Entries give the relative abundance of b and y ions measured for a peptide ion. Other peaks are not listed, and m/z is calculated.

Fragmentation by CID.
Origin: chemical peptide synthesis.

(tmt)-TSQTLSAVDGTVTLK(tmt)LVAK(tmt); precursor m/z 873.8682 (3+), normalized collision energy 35
331.218,"1" b1
376.276,"19" y1
418.250,"5" b2
447.313,"21" y2
546.381,"21" y3
565.407,"5" y6++
615.931,"26" y7++
647.356,"9" b4
659.465,"27" y4
665.465,"10" y8++
715.989,"2" y9++
744.500,"100" y10++
760.440,"22" b5
847.472,"61" b6
851.548,"90" y12++
887.066,"11" y13++
918.509,"8" b7
930.582,"29" y14++
981.070,"43" b15++
987.124,"17" y15++
1016.723,"17" y5
1017.578,"16" b8
1037.648,"52" y16++
1087.146,"37" b17++
1101.677,"3" y17++
1122.664,"23" b18++
1129.807,"15" y6
1132.605,"59" b9
1145.193,"21" y18++
1189.626,"4" b10
1230.855,"28" y7
1290.674,"3" b11
1329.923,"1" y8
1389.742,"3" b12
1487.993,"2" y10
1490.790,"2" b13
1603.019,"2" y11
1860.157,"1" y14
1961.132,"2" b15

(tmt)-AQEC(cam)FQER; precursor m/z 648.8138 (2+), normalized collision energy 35
290.148,"1" y4++
301.207,"27" b1
304.162,"5" y2
429.266,"26" b2
432.220,"7" y3
498.714,"3" y7++
558.308,"62" b3
579.289,"9" y4
718.339,"49" b4
739.319,"47" y5
865.408,"52" b5
868.362,"19" y6
993.466,"43" b6
996.420,"30" y7
1122.509,"100" b7

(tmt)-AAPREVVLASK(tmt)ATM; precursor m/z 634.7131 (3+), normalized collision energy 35
251.106,"4" y2
301.207,"11" b1
313.203,"20" b4++
322.143,"6" y3
372.244,"24" b2
377.724,"26" b5++
383.720,"2" y5++
419.239,"19" y6++
427.258,"22" b6++
469.297,"4" b3
475.781,"6" y7++
476.793,"26" b7++
525.315,"6" y8++
533.335,"44" b8++
568.853,"28" b9++
574.849,"4" y9++
612.369,"24" b10++
679.401,"15" y4
717.421,"4" y11++
754.441,"4" b5
765.947,"17" y12++
766.433,"65" y5
790.998,"17" b11++
801.466,"31" y13++
826.517,"17" b12++
837.470,"100" y6
853.509,"6" b6
877.040,"7" b13++
950.554,"31" y7
952.578,"11" b7
1049.623,"11" y8
1065.662,"6" b8
1136.699,"6" b9
1148.691,"7" y9
1223.731,"2" b10
1277.734,"7" y10

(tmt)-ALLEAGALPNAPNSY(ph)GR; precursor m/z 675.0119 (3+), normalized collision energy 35
387.153,"3" y6++
422.671,"2" y7++
527.375,"1" b3
528.219,"100" y9++
562.202,"2" y4
584.761,"12" y10++
620.280,"1" y11++
648.790,"5" y12++
656.418,"7" b4
773.298,"12" y6
784.477,"5" b6
844.335,"4" y7
855.514,"26" b7
958.378,"1" y8
968.598,"40" b8
1055.431,"33" y9

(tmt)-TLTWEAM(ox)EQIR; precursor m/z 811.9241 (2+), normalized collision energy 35
288.203,"2" y2
331.218,"30" b1
382.192,"2" y6++
416.262,"46" y3
444.302,"41" b2
545.304,"64" y4
692.340,"10" y5
731.429,"24" b4
763.377,"61" y6
860.472,"100" b5
892.419,"25" y7
931.509,"45" b6
1078.544,"47" b7
1179.546,"37" y9
1207.587,"23" b8
1292.630,"27" y10
1335.645,"14" b9
1448.729,"13" b10

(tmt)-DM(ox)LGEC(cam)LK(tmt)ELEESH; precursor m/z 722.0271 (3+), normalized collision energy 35
243.109,"9" y2
345.197,"4" b1
372.151,"4" y3
501.194,"4" y4
614.278,"9" y5
687.350,"13" y9++
711.380,"17" b8++
743.321,"13" y6
775.902,"35" b9++
791.381,"9" b5
832.444,"30" b10++
896.965,"43" b11++
961.486,"70" b12++
1005.002,"100" b13++

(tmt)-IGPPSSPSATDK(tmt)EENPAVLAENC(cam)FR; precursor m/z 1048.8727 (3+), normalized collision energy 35
343.254,"9" b1
400.276,"8" b2
497.328,"2" b3
596.261,"15" y4
681.413,"4" b5
725.304,"6" y5
768.445,"9" b6
796.341,"17" y6
798.953,"8" b12++
863.475,"14" b13++
909.425,"23" y7
927.996,"30" b14++
952.530,"6" b8
953.488,"100" y14++
985.018,"49" b15++
1008.493,"12" y8
1011.002,"2" y15++
1023.567,"3" b9
1033.544,"6" b16++
1061.526,"2" y16++
1069.062,"19" b17++
1079.530,"4" y9
1097.044,"4" y17++
1118.597,"36" b18++
1124.615,"4" b10
1140.560,"3" y18++
1175.139,"23" b19++
1176.583,"34" y10
1189.086,"23" y19++
1210.657,"10" b20++
1232.602,"6" y20++
1239.642,"36" b11
1275.179,"29" b21++
1276.118,"9" y21++
1290.626,"21" y11
1324.645,"15" y22++
1332.200,"4" b22++
1373.171,"54" y23++
1401.682,"97" y24++
1412.215,"2" b23++
1419.669,"10" y12
1485.750,"17" b24++
1548.711,"5" y13
1905.969,"5" y14

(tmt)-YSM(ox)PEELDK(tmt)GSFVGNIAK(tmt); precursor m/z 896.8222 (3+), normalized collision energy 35
447.313,"8" y2
731.461,"17" y5
739.958,"100" y10++
853.396,"17" b5
918.535,"8" y13++
979.503,"17" b13++
1031.583,"25" y15++
1121.652,"17" y9
1148.617,"8" y17++
1210.550,"17" b8

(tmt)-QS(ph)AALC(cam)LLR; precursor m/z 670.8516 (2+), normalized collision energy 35
288.203,"3" y2
358.229,"21" b1
401.287,"8" y3
525.227,"10" b2
561.318,"27" y4
596.264,"4" b3
674.402,"5" y5
745.439,"26" y6
780.385,"19" b5
816.476,"100" y7
940.416,"7" b6
983.474,"6" y8
1053.500,"7" b7
1166.584,"13" b8

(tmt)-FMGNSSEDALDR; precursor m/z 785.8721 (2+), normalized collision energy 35
290.146,"1" y2
377.239,"21" b1
403.230,"2" y3
474.267,"85" y4
508.279,"14" b2
532.236,"1" y10++
565.301,"7" b3
589.294,"18" y5
679.344,"15" b4
718.337,"3" y6
766.376,"9" b5
805.369,"5" y7
853.408,"6" b6
892.401,"11" y8
982.450,"22" b7
1006.444,"3" y9
1063.465,"24" y10
1097.477,"100" b8
1168.514,"14" b9
1194.505,"24" y11
1281.598,"7" b10
1396.625,"47" b11

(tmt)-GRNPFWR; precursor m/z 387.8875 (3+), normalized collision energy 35
254.637,"2" y3++
279.172,"49" b3++
287.192,"9" b1
327.698,"8" b4++
360.185,"7" y5++
361.198,"53" y2
401.232,"67" b5++
438.235,"2" y6++
443.293,"8" b2
494.272,"100" b6++
508.267,"30" y3
557.336,"2" b3
605.319,"53" y4
654.388,"2" b4
719.362,"10" y5
801.457,"4" b5

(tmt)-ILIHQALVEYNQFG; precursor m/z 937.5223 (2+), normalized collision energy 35
343.254,"3" b1
456.338,"4" b2
465.209,"2" y4
509.834,"12" b7++
559.368,"11" b8++
569.422,"10" b3
623.890,"30" b9++
628.273,"2" y5
705.421,"19" b10++
706.481,"11" b4
757.315,"4" y6
762.443,"20" b11++
826.472,"100" b12++
834.540,"11" b5
856.384,"4" y7
900.006,"48" b13++
905.577,"20" b6
969.468,"1" y8
1018.661,"23" b7
1040.505,"1" y9
1117.729,"42" b8
1168.563,"2" y10
1246.772,"21" b9
1305.622,"3" y11
1409.835,"9" b10
1523.878,"4" b11
1531.790,"1" y13